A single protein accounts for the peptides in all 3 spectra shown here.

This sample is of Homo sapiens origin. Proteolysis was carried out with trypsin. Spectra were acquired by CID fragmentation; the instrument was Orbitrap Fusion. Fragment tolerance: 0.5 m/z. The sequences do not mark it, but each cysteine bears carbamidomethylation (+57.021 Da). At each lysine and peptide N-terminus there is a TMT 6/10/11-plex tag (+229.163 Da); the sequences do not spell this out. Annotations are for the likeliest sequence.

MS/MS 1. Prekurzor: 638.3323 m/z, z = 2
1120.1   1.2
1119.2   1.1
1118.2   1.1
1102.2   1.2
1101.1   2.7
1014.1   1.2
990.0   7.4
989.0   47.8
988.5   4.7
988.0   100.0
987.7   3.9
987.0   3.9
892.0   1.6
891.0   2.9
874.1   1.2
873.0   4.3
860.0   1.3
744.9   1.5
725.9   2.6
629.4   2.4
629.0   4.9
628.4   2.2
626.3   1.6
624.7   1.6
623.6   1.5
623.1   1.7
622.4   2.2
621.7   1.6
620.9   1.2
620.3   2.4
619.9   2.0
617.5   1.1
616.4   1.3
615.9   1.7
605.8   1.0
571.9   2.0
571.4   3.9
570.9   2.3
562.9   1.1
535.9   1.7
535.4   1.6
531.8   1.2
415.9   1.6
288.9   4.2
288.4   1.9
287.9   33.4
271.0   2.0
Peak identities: 988.0: b6 | 287.9: y2 | 629.0: prec-H2O++ | 873.0: b5 | 1101.1: b7 | 725.9: b4 | 1102.2: b7 M+1 | 874.1: b5 M+1
Leading candidate: GEFYFDLR
Reliability: strong, 95%

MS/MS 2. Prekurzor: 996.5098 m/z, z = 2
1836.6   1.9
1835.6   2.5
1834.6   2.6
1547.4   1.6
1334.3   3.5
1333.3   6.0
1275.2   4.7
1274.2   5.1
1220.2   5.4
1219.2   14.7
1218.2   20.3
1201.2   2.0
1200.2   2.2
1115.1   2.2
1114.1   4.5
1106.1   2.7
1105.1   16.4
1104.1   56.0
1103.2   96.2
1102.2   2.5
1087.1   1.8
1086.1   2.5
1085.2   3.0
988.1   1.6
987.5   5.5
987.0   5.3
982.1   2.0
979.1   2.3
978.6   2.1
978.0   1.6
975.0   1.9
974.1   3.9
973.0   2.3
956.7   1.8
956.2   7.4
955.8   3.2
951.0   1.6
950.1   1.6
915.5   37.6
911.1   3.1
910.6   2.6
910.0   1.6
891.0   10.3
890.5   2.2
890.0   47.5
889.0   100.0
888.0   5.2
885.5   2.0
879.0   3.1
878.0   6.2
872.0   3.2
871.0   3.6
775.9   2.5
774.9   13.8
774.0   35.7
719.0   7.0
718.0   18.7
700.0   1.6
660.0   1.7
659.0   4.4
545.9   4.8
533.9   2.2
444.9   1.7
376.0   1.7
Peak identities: 889.0: b6 | 1103.2: y8 | 1104.1: y8 M+1 | 890.0: b6 M+1 | 774.0: b5 or y12++ | 1218.2: y9 | 718.0: y5 | 1219.2: y9 M+1 | 719.0: y5 M+1 | 878.0: y6 | 1333.3: y10 | 987.0: prec-H2O++ | 1274.2: b9 | 545.9: b3 | 1275.2: b9 M+1 | 1114.1: b8 | 659.0: b4 | 871.0: b6-H2O | 1334.3: y10 M+1 | 879.0: y6 M+1 | 1085.2: y8-H2O | 533.9: y3 | 1115.1: b8 M+1 | 1200.2: y9-H2O | 444.9: b2 | 660.0: b4 M+1
Leading candidate: SQTIDDPQCPSGTK
Reliability: very strong, 99%

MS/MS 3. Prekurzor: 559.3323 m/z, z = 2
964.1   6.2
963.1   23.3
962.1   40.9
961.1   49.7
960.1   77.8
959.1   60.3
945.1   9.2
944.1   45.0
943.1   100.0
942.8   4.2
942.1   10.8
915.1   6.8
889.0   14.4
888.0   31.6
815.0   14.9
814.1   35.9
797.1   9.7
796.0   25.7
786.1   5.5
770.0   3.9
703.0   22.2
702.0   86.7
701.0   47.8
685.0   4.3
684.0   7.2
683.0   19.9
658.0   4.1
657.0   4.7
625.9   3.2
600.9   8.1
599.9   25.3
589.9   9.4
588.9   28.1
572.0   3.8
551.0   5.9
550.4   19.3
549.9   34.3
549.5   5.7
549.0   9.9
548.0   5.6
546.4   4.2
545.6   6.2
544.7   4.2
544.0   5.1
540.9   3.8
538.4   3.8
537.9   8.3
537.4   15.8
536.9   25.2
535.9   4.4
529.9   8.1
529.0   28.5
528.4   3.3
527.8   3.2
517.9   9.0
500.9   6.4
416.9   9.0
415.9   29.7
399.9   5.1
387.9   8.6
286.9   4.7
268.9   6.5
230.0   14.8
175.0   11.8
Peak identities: 943.1: b6 | 702.0: y6 | 701.0: b4 | 944.1: b6 M+1 | 814.1: b5 | 549.9: prec-H2O++ | 415.9: b1 | 529.0: b2 | 588.9: y5 | 796.0: b5-H2O | 599.9: b3 | 703.0: y6 M+1 | 683.0: b4-H2O | 815.0: b5 M+1 | 797.1: b5-H2O M+1 | 589.9: y5 M+1 | 517.9: y4 | 416.9: y3 | 387.9: a1 | 529.9: b2 M+1 | 600.9: b3 M+1 | 786.1: a5 | 399.9: y3-NH3
Leading candidate: WLATIER
Reliability: strong, 95%

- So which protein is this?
  Collagen alpha-1(IV) chain (COL4A1, P02462).